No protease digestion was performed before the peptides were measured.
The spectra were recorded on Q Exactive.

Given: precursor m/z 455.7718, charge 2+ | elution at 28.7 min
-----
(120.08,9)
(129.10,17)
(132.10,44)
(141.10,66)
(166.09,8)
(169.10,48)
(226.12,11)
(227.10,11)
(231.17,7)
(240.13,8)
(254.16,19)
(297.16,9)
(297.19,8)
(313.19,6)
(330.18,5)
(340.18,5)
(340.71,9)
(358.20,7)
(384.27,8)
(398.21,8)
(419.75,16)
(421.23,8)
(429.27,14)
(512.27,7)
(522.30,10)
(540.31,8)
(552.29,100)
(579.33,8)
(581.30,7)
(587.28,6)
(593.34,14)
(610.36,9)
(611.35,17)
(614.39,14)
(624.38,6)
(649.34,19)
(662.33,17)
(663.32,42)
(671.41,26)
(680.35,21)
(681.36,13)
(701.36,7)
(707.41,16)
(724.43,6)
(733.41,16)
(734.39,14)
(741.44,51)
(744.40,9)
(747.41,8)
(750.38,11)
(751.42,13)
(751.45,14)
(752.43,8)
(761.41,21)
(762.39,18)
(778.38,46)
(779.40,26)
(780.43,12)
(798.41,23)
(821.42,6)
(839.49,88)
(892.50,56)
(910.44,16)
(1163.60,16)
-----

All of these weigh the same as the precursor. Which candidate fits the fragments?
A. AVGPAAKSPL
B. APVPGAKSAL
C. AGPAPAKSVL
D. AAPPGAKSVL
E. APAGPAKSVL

Candidate E. The b and y ions that match come to 2 for A, 3 for B, 7 for C, 6 for D and 9 for E.

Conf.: very high
Ion assignments:
m/z 132.10: y1
m/z 141.10: a2
m/z 169.10: b2
m/z 226.12: PAG internal
m/z 231.17: y2
m/z 240.13: b3
m/z 297.16: b4
m/z 297.19: PAK internal
m/z 429.27: y4-NH3
m/z 522.30: PAGPAK internal
m/z 593.34: b7
m/z 614.39: y6
m/z 671.41: y7
m/z 724.43: y8-H2O
m/z 839.49: y9